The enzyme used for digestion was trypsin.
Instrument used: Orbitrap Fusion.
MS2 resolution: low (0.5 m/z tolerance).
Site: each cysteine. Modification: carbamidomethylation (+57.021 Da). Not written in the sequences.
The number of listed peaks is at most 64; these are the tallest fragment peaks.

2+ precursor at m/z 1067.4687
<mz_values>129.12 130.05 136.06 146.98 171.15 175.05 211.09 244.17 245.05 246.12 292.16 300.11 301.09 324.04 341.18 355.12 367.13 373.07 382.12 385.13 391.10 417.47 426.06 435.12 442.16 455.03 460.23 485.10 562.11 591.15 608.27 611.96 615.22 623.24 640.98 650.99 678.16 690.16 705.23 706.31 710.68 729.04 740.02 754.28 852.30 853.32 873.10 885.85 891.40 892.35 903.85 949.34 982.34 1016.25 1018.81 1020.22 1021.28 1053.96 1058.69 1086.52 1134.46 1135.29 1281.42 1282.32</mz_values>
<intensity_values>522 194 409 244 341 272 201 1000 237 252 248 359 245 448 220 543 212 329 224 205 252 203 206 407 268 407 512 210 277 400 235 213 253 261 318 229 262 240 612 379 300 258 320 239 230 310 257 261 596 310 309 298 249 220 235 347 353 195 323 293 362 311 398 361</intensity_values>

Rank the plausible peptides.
{"IGEYCMVFNESVNMSEPK": "confident"}

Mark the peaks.
244.17 y2 | 705.23 y6 | 891.40 y8 | 129.12 y1-18 | 460.23 y4 | 136.06 Y immonium | 591.15 y5 | 1281.42 y11 | 1134.46 y10 | 1282.32 y11 isotope | 300.11 b3 | 171.15 b2 | 373.07 y3 | 1058.69 p-18^2+ | 1135.29 y10 isotope | 892.35 y8 isotope | 853.32 b7 | 442.16 y4-18 | 623.24 b5 | 982.34 b8-18 | 146.98 y1 | 754.28 b6

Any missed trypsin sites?
None present.

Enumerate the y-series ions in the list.
y1, y2, y3, y4, y5, y6, y8, y10 and y11.

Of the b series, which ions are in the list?
b2, b3, b5, b6 and b7.

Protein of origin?
SOSS complex subunit B homolog (CG5181, Q9VM17, Drosophila melanogaster), residues 97 to 114.